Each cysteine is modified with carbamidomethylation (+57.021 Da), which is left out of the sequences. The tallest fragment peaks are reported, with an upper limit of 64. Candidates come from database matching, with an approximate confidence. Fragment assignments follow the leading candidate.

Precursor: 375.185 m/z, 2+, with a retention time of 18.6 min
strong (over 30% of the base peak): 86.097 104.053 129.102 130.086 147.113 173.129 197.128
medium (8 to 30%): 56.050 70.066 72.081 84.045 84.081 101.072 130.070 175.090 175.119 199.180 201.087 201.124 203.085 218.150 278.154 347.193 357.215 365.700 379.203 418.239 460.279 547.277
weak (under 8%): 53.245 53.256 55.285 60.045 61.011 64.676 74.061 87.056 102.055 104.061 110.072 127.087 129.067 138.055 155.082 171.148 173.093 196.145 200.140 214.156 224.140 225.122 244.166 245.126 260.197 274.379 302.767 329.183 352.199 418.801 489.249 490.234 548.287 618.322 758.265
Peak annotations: 175.119 (y1), 418.239 (y4), 547.277 (y5), 618.322 (y6), 203.085 (b2), 245.126 (y2-NH3), 175.090 (a2), 60.045 (immonium S), 72.081 (immonium V), 84.045 (immonium E-H2O), 102.055 (immonium E), 104.053 (immonium M)
Suggested sequence: MAEGVSR
Probability: 90%
Alternative assignments: -
Mods: none | Matched intensity: 24% | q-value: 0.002 | Neutral mass: 748.355 Da | Order not fixed by the main ion series: G4-S6

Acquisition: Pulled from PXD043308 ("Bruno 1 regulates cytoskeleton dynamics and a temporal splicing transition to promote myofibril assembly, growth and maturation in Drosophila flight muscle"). Sample: Drosophila melanogaster. Digestion: trypsin. Spectra were recorded on Q Exactive HF using HCD fragmentation.